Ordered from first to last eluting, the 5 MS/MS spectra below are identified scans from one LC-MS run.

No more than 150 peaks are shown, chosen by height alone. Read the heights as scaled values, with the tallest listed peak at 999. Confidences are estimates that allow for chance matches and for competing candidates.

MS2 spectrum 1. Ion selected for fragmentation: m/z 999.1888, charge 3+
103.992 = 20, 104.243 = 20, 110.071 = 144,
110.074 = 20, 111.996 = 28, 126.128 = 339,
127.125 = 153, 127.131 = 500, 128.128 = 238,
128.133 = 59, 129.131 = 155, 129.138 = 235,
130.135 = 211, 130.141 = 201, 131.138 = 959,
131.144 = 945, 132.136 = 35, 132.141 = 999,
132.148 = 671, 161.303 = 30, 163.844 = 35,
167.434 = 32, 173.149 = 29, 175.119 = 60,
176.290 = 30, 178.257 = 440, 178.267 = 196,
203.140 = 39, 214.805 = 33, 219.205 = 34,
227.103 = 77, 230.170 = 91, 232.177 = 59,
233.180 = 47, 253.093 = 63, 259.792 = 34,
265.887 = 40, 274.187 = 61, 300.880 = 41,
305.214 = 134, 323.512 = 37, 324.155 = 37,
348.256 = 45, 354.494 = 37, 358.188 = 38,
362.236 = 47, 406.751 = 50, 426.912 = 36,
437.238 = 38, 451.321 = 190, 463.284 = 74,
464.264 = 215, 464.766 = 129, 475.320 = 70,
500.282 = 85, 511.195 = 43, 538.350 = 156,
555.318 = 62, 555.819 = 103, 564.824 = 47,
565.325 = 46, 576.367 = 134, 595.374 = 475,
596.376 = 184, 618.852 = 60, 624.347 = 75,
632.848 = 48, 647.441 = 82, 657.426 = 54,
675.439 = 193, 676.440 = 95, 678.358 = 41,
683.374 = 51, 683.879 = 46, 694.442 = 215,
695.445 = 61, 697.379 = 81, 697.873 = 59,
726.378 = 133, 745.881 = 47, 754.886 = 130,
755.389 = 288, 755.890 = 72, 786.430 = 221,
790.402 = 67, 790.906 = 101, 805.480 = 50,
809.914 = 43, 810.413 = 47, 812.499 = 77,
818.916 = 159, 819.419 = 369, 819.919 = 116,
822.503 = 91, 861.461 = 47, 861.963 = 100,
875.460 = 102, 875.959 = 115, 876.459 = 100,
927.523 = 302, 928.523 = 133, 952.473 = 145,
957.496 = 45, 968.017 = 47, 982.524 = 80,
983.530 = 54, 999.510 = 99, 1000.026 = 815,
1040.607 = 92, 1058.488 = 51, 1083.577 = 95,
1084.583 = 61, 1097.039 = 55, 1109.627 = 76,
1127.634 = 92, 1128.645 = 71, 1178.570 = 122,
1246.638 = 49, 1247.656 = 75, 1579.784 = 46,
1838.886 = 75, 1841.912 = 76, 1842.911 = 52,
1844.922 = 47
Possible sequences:
1) (tmtpro)-GLTVHDLSHEDAGLYTC(cam)QVGSK(tmtpro), probability 99%
Formula: C117[13C]14H209N31[15N]4O42S
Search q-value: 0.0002
Species: Mus musculus
Annotated peaks: 110.071 [immonium H] | 126.128 [tag reporter] | 127.125 [tag reporter] | 127.131 [tag reporter] | 128.128 [tag reporter] | 128.133 [tag reporter] | 129.131 [tag reporter] | 129.138 [tag reporter] | 130.135 [tag reporter] | 130.141 [tag reporter] | 131.138 [tag reporter] | 131.144 [tag reporter] | 132.136 [tag reporter] | 132.141 [tag reporter] | 132.148 [tag reporter] | 253.093 [internal HD] | 305.214 [whole tag] | 362.236 [b1] | 406.751 [b5 2+] | 451.321 [y1] | 464.264 [b6 2+] | 464.766 [b6 2+ M+1] | 475.320 [b2] | 538.350 [y2] | 555.318 [b8-H2O 2+] | 576.367 [b3] | 595.374 [y3] | 596.376 [y3 M+1] | 632.848 [b9 2+] | 647.441 [a4] | 657.426 [b4-H2O] | 675.439 [b4] | 676.440 [b4 M+1] | 694.442 [y4] | 695.445 [y4 M+1] | 697.379 [b10 2+] | 745.881 [b11-H2O 2+] | 754.886 [b11 2+] | 790.402 [b12 2+] | 790.906 [b12 2+ M+1] | 805.480 [y5-NH3] | 809.914 [b13-H2O 2+] | 810.413 [b13-H2O 2+ M+1] | 812.499 [b5] | 818.916 [b13 2+] | 822.503 [y5] | 875.460 [b14 2+] | 875.959 [b14 2+ M+1] | 876.459 [b14 2+ M+2] | 927.523 [b6] | 928.523 [b6 M+1] | 982.524 [y6] | 983.530 [y6 M+1] | 1040.607 [b7] | 1083.577 [y7] | 1084.583 [y7 M+1] | 1109.627 [b8-H2O] | 1127.634 [b8] | 1128.645 [b8 M+1] | 1246.638 [y8] | 1579.784 [b12]

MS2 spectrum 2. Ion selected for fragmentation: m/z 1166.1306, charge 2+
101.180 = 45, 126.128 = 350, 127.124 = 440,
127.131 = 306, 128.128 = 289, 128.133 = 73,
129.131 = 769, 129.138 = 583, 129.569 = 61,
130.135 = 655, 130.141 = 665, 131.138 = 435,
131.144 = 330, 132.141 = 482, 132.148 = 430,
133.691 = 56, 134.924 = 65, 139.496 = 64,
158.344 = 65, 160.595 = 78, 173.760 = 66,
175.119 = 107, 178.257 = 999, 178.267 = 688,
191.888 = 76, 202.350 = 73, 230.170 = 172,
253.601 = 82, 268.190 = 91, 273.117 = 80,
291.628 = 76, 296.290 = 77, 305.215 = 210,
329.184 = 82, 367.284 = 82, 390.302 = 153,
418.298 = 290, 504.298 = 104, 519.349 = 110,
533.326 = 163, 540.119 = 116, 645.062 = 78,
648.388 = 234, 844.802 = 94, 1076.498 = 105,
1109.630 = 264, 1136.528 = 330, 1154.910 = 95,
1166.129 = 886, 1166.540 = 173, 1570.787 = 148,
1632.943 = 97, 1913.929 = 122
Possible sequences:
1) (tmtpro)-LTELSMQDEELMK(tmtpro)R, probability 90%
Formula: C87[13C]14H173N21[15N]4O32S2
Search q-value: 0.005
Species: Mus musculus
Annotated peaks: 126.128 [tag reporter] | 127.124 [tag reporter] | 127.131 [tag reporter] | 128.128 [tag reporter] | 128.133 [tag reporter] | 129.131 [tag reporter] | 129.138 [tag reporter] | 130.135 [tag reporter] | 130.141 [tag reporter] | 131.138 [tag reporter] | 131.144 [tag reporter] | 132.141 [tag reporter] | 132.148 [tag reporter] | 175.119 [y1] | 305.215 [whole tag] | 390.302 [a1] | 418.298 [b1] | 519.349 [b2] | 648.388 [b3] | 1109.630 [y6] | 1166.129 [precursor 2+] | 1570.787 [y10]

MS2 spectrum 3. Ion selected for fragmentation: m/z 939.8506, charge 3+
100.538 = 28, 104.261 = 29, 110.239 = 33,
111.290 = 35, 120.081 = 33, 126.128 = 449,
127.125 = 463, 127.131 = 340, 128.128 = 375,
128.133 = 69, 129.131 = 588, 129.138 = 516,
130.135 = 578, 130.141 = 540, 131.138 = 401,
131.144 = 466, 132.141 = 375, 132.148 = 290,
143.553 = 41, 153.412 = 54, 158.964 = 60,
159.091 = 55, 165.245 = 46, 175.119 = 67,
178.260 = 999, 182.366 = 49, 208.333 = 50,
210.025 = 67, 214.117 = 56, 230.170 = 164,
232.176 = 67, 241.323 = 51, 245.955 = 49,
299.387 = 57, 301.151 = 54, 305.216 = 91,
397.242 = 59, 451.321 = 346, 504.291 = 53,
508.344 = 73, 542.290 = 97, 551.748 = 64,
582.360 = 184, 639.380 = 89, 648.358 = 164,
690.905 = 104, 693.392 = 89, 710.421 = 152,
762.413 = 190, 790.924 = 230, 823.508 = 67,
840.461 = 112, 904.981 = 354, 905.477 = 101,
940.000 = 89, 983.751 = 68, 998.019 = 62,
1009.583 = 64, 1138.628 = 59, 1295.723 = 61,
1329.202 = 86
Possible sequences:
1) (tmtpro)-K(tmtpro)EGEENIDGVEWLQMK(tmtpro), probability 99%
Formula: C106[13C]21H204N24[15N]6O38S
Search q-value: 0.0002
Species: Mus musculus
Annotated peaks: 126.128 [tag reporter] | 127.125 [tag reporter] | 127.131 [tag reporter] | 128.128 [tag reporter] | 128.133 [tag reporter] | 129.131 [tag reporter] | 129.138 [tag reporter] | 130.135 [tag reporter] | 130.141 [tag reporter] | 131.138 [tag reporter] | 131.144 [tag reporter] | 132.141 [tag reporter] | 132.148 [tag reporter] | 159.091 [immonium W] | 305.216 [whole tag] | 451.321 [y1] | 582.360 [y2] | 648.358 [b6 2+] | 693.392 [y3-NH3] | 710.421 [y3] | 762.413 [b8 2+] | 790.924 [b9 2+] | 823.508 [y4] | 840.461 [b10 2+] | 904.981 [b11 2+] | 905.477 [b11 2+ M+1] | 998.019 [b12 2+] | 1009.583 [y5] | 1138.628 [y6] | 1295.723 [b6]

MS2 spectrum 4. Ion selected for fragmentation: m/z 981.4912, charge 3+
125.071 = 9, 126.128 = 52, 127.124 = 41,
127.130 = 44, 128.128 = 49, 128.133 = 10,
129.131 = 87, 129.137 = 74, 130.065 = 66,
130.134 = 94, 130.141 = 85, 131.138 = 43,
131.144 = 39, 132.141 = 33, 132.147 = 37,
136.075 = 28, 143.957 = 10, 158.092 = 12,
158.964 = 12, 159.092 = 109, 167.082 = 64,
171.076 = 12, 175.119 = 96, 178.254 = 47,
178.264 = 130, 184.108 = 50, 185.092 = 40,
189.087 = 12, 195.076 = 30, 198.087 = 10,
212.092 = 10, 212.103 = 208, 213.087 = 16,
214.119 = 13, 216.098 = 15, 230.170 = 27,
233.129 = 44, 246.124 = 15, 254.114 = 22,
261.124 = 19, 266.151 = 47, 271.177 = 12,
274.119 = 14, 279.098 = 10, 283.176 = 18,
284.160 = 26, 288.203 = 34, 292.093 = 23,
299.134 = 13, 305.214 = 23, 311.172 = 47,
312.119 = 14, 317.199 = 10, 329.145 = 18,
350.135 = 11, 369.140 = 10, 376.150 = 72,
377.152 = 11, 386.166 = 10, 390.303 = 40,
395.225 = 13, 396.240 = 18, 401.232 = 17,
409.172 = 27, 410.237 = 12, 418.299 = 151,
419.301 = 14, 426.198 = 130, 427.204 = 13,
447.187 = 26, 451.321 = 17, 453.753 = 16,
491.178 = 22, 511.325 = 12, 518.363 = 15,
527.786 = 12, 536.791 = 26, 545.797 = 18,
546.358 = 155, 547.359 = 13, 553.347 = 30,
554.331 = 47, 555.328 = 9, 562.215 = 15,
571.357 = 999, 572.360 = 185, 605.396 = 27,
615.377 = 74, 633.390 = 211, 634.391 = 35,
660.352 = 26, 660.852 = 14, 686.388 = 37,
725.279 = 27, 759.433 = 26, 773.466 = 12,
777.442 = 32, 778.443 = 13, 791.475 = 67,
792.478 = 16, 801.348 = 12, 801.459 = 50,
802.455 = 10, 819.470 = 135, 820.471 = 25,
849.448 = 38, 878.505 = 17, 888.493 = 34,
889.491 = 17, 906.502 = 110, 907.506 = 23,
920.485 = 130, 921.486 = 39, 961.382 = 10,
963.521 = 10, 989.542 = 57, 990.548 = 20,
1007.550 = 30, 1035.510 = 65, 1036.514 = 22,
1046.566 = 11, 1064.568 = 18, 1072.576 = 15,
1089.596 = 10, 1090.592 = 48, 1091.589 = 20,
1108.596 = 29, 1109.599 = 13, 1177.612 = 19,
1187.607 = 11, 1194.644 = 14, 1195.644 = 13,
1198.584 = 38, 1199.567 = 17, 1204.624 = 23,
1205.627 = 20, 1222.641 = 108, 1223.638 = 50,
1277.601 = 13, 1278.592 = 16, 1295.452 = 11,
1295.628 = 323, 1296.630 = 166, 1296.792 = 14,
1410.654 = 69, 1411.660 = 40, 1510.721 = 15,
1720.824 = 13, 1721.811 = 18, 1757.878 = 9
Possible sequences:
1) (tmtpro)-IQSWSTTNPNVDPYDAYDPSVLR, probability 99%
Formula: C125[13C]7H197N31[15N]2O43
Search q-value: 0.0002
Species: Mus musculus
Annotated peaks: 126.128 [tag reporter] | 127.124 [tag reporter] | 127.130 [tag reporter] | 128.128 [tag reporter] | 128.133 [tag reporter] | 129.131 [tag reporter] | 129.137 [tag reporter] | 130.134 [tag reporter] | 130.141 [tag reporter] | 131.138 [tag reporter] | 131.144 [tag reporter] | 132.141 [tag reporter] | 132.147 [tag reporter] | 136.075 [immonium Y] | 158.092 [y1-NH3] | 159.092 [immonium W] | 167.082 [internal PS-H2O] | 171.076 [internal ST-H2O] | 175.119 [y1] | 184.108 [internal NP-CO] | 185.092 [internal PS] | 189.087 [internal ST] | 198.087 [internal QS-H2O] | 212.103 [internal NP] | 213.087 [internal DP] | 214.119 [internal NV] | 216.098 [internal QS] | 233.129 [internal PY-CO] | 246.124 [internal SW-CO] | 261.124 [internal PY] | 266.151 [internal PSV-H2O] | 271.177 [y2-NH3] | 274.119 [internal SW] | 279.098 [internal YD] | 284.160 [internal PSV] | 288.203 [y2] | 305.214 [whole tag] | 311.172 [internal PNV] | 329.145 [internal NVD] | 350.135 [internal YDA] | 376.150 [internal DPY] | 377.152 [internal DPY M+1] | 390.303 [a1] | 418.299 [b1] | 419.301 [b1 M+1] | 426.198 [internal PNVD] | 427.204 [internal PNVD M+1] | 447.187 [internal PYDA] | 491.178 [internal DPYD] | 518.363 [a2] | 546.358 [b2] | 547.359 [b2 M+1] | 553.347 [y5-H2O] | 554.331 [y5-NH3] | 571.357 [y5] | 572.360 [y5 M+1] | 605.396 [a3] | 615.377 [b3-H2O] | 633.390 [b3] | 634.391 [b3 M+1] | 686.388 [y6] | 725.279 [internal PYDAYD] | 791.475 [a4] | 792.478 [a4 M+1] | 801.459 [b4-H2O] | 802.455 [b4-H2O M+1] | 819.470 [b4] | 820.471 [b4 M+1] | 849.448 [y7] | 878.505 [a5] | 888.493 [b5-H2O] | 889.491 [b5-H2O M+1] | 906.502 [b5] | 907.506 [b5 M+1] | 920.485 [y8] | 921.486 [y8 M+1] | 989.542 [b6-H2O] | 990.548 [b6-H2O M+1] | 1007.550 [b6] | 1035.510 [y9] | 1036.514 [y9 M+1] | 1090.592 [b7-H2O] | 1091.589 [b7-H2O M+1] | 1108.596 [b7] | 1109.599 [b7 M+1] | 1194.644 [a8] | 1195.644 [a8 M+1] | 1198.584 [y10] | 1204.624 [b8-H2O] | 1205.627 [b8-H2O M+1] | 1222.641 [b8] | 1223.638 [b8 M+1] | 1278.592 [y11-NH3] | 1295.628 [y11] | 1296.630 [y11 M+1] | 1410.654 [y12] | 1411.660 [y12 M+1] | 1720.824 [y15]

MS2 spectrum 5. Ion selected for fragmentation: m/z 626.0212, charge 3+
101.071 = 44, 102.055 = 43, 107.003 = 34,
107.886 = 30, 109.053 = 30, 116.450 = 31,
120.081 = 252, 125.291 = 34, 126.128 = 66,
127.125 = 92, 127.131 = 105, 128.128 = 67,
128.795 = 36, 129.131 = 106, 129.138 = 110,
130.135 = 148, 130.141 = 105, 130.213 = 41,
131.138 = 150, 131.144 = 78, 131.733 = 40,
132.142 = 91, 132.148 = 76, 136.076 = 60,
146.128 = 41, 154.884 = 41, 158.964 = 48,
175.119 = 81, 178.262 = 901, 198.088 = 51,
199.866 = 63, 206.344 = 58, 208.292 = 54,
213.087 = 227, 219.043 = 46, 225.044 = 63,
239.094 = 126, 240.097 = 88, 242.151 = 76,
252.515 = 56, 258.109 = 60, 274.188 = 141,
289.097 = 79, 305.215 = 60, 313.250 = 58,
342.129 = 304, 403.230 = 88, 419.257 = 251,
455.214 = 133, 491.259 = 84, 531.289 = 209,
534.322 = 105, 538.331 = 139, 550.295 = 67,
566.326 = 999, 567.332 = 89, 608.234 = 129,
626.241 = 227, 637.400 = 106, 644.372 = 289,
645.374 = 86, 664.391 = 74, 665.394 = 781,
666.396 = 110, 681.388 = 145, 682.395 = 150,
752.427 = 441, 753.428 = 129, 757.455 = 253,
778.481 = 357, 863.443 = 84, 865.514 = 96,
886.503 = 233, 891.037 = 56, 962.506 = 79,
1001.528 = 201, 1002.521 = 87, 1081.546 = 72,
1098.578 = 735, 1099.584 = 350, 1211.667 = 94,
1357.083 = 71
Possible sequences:
1) (tmtpro)-NFVLPDEIIQEVR, probability 99%
Formula: C79[13C]7H139N19[15N]2O25
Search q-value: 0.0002
Species: Mus musculus
Annotated peaks: 101.071 [immonium Q] | 102.055 [immonium E] | 120.081 [immonium F] | 126.128 [tag reporter] | 127.125 [tag reporter] | 127.131 [tag reporter] | 128.128 [tag reporter] | 129.131 [tag reporter] | 129.138 [tag reporter] | 130.135 [tag reporter] | 130.141 [tag reporter] | 131.138 [tag reporter] | 131.144 [tag reporter] | 132.142 [tag reporter] | 132.148 [tag reporter] | 175.119 [y1] | 213.087 [internal PD] | 240.097 [internal QE-H2O] | 242.151 [internal IQ] | 258.109 [internal QE] | 274.188 [y2] | 305.215 [whole tag] | 342.129 [internal PDE] | 403.230 [y3] | 419.257 [b1] | 455.214 [internal LPDE] | 531.289 [y4] | 538.331 [a2] | 566.326 [b2] | 567.332 [b2 M+1] | 637.400 [a3] | 644.372 [y5] | 645.374 [y5 M+1] | 665.394 [b3] | 666.396 [b3 M+1] | 757.455 [y6] | 778.481 [b4] | 886.503 [y7] | 1001.528 [y8] | 1081.546 [y9-NH3] | 1098.578 [y9] | 1099.584 [y9 M+1] | 1211.667 [y10]

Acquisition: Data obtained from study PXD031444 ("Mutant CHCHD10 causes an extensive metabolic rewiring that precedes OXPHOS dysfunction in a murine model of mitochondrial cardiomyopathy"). Species of origin: Mus musculus. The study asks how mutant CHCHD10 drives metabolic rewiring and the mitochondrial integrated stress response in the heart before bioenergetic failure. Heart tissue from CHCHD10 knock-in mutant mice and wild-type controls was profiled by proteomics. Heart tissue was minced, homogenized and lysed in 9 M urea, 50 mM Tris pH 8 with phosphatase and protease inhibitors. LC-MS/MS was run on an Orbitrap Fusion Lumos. Recorded for this sample: material: heart. Digestion: trypsin. Acquisition details: instrument Orbitrap Fusion Lumos, fragmentation HCD.